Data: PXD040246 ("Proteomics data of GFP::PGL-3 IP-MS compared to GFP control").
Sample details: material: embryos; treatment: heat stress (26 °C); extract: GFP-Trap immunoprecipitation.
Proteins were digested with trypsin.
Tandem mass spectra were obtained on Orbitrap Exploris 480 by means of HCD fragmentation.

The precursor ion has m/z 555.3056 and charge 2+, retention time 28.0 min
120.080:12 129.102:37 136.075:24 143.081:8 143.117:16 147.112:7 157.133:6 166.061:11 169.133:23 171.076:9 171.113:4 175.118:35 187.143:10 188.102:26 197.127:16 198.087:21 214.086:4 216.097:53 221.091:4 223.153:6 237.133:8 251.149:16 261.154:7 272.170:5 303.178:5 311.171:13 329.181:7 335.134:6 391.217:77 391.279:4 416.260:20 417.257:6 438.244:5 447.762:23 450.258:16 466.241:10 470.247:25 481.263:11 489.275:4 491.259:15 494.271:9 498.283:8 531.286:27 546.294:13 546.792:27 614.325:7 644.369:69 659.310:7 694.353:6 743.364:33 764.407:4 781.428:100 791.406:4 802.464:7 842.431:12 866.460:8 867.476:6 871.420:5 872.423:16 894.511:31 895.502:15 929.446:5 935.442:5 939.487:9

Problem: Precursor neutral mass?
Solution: It is 1108.597 Da, since (m/z − 1.00728) × 2 gives that value.

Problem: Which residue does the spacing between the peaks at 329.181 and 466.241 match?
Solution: The observed gap, 137.060, agrees with the residue mass of histidine (H), 137.059.

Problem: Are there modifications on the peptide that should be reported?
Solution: The answer is no.

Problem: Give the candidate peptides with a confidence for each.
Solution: NTIHLDLQR, almost certain

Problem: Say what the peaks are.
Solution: 175.12 -> y1; 188.10 -> a2; 198.09 -> b2-H2O; 216.10 -> b2; 223.15 -> internal IH-CO; 251.15 -> internal IH; 303.18 -> y2; 311.17 -> b3-H2O; 329.18 -> b3; 391.22 -> y6^2; 416.26 -> y3; 438.24 -> a4; 447.76 -> y7^2; 466.24 -> b4; 489.28 -> y8-H2O^2; 498.28 -> y8^2; 531.29 -> y4; 546.29 -> parent-H2O^2; 546.79 -> parent-NH3^2; 644.37 -> y5; 694.35 -> b6; 764.41 -> y6-NH3; 781.43 -> y6; 894.51 -> y7

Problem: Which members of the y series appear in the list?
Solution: y1, y2, y3, y4, y5, y6, y7 and y8.

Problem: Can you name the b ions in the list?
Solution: b2, b3, b4 and b6.

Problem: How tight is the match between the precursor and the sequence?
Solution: Computed m/z 555.3067, giving -2.0 ppm error.

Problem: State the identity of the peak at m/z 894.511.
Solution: m/z 894.511, ion y7, the last 7 residues (IHLDLQR), charge 1+.